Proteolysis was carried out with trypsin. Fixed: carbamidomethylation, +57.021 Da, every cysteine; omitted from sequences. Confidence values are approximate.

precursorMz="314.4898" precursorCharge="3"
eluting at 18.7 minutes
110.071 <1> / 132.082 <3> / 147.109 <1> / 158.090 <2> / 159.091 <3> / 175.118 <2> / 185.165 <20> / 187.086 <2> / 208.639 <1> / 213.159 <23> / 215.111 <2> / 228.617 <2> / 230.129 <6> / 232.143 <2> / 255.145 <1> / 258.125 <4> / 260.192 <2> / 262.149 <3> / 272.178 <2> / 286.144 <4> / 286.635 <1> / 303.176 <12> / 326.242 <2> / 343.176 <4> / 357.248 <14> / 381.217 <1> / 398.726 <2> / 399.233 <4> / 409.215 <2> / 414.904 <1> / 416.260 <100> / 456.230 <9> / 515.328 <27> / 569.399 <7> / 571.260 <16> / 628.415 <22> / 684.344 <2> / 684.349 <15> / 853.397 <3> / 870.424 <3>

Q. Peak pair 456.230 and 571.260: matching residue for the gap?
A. They sit 115.030 apart, and that matches aspartate (D) (residue mass 115.027).

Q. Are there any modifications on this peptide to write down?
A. No reportable modification.

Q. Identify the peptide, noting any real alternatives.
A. AWLDGHSR, almost certain, 99%

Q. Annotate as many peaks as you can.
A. immonium H at 110.071 | y1-NH3 at 158.090 | immonium W at 159.091 | y1 at 175.118 | y4++ at 228.617 | a2 at 230.129 | b2 at 258.125 | y2 at 262.149 | y4 at 456.230 | y5 at 571.260 | y6 at 684.344 | y7-NH3 at 853.397 | y7 at 870.424

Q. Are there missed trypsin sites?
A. It has none.